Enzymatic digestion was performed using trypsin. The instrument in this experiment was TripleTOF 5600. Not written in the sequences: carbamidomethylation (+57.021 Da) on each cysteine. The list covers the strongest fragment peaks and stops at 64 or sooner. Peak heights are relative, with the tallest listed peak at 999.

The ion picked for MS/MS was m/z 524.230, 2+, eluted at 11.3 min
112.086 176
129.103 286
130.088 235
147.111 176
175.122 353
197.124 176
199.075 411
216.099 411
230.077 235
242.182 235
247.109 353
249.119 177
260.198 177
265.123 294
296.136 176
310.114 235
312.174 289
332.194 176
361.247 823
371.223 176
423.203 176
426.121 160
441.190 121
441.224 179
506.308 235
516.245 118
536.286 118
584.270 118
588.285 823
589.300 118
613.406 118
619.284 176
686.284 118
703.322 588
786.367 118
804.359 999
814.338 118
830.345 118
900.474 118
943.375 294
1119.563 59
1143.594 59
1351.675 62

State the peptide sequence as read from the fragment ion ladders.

Since the precursor at m/z 524.230 has charge 2+, its neutral mass is 1046.445 Da.

Take water plus a proton (19.018) as the start and read the y series from the C-terminus:
y1 175.122: +156.104 = R
y2 312.174: +137.052 = H
y3 441.224: +129.050 = E
y4 588.285: +147.061 = F
y5 703.322: +115.037 = D
y6 804.359: +101.037 = T
From the final y ion to the whole peptide (MH+): 243.09 = possibly D + Q, or E + N, or G + W (order not shown)

Partial sequence: [243.09 Da]TDFEHR.

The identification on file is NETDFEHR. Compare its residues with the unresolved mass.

Gap 243.09 -> NE (243.086)
Its calculated mass is 1046.442 Da, and the precursor gives 1046.445.

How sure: 0.99
Interpreted peaks: 112.086: imm R-NH3, 175.122: y1+, 216.099: a2+, 312.174: y2+, 423.203: y3-H2O+, 441.224: y3+, 588.285: y4+, 686.284: y5-NH3+, 703.322: y5+, 786.367: y6-H2O+, 804.359: y6+